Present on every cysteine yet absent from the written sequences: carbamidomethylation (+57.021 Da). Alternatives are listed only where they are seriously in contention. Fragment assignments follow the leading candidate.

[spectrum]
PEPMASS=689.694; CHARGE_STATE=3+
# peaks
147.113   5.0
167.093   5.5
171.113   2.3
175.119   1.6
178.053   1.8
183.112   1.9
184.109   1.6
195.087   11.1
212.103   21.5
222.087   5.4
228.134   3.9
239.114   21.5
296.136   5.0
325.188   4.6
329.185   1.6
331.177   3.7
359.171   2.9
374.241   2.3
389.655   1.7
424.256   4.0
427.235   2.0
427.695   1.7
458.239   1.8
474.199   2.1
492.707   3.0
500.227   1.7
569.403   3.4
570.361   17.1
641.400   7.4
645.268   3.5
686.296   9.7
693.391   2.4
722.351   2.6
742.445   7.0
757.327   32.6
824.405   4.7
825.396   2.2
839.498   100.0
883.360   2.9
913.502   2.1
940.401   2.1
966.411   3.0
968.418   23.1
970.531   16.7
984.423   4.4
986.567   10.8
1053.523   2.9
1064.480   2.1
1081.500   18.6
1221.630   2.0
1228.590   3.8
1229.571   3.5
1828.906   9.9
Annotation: 147.113: y1, 374.241: y4, 570.361: y6, 641.400: y7, 742.445: y8, 839.498: y9, 986.567: y10, 195.087: b2, 500.227: b5, 686.296: b7, 757.327: b8, 427.695: b9(2+), 968.418: b10, 1081.500: b11, 1228.590: b12, 1064.480: b11-NH3, 167.093: a2, 171.113: internal AV, 184.109: internal PN-CO, 212.103: internal PN, 228.134: internal NL, 296.136: internal HAS, 325.188: internal PNL, 424.256: internal PVGAV
Candidate peptides:
  GHASFADAPNLFPTAPVGAVK [99%]
Matched intensity: 72%
Bonds covered: 13 of 20
Observed mass: 2066.060 Da
Residues whose order the peaks leave open: G1-H2, A3-F5, A6-D7, P16-V17, G18-V20

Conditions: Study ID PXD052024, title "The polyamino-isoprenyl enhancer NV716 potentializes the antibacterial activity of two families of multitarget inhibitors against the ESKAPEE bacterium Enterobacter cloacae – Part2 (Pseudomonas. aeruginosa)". Organism(s): Pseudomonas aeruginosa BWHPSA046. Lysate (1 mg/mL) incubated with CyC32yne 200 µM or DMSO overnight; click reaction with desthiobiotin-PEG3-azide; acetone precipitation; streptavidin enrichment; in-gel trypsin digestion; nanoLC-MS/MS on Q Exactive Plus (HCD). Sample details: strain: PAO1; material: total cell lysate; extract: streptavidin enrichment of desthiobiotin-clicked proteins. Proteolysis was carried out with trypsin. The measurements were made on Q Exactive Plus. These are deconvoluted peaks, so an ion of higher charge, the precursor included, can appear at its 1+ m/z.